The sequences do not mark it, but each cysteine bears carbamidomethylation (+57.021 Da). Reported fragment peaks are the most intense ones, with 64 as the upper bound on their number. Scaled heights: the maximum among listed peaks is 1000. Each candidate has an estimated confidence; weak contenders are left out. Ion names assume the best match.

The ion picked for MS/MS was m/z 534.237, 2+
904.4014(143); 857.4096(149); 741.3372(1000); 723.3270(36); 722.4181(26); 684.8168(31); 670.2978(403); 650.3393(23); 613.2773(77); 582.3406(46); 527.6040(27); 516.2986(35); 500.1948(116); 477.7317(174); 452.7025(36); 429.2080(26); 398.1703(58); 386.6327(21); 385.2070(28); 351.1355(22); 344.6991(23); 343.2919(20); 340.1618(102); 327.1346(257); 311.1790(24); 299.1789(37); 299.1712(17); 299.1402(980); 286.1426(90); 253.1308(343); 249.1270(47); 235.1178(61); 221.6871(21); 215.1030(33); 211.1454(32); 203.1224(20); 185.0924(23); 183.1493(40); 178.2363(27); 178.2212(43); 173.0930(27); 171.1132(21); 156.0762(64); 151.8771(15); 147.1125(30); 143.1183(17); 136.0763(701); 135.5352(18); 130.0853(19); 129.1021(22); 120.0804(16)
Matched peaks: 156.0762 y1 | 253.1308 y2 | 340.1618 y3 | 500.1948 y4 | 613.2773 y5 | 670.2978 y6 | 741.3372 y7 | 904.4014 y8 | 452.7025 y8++ | 327.1346 b2 | 398.1703 b3 | 235.1178 y2-H2O | 723.3270 y7-H2O | 299.1402 a2 | 143.1183 GL-CO internal | 171.1132 GL internal | 185.0924 SP internal | 136.0763 immonium Y
Putative peptide: YYAGLCSPH (confidence 99%)
Modifications: only the fixed ones
Molecular formula: C48H66N12O14S
Calculated mass: 1066.4542 Da
Share of listed intensity explained: 78%
Backbone bonds with an ion: 8 of 8
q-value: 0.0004

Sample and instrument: Enzymatic digestion was performed using trypsin. Instrument = Orbitrap Fusion Lumos; fragmentation = HCD.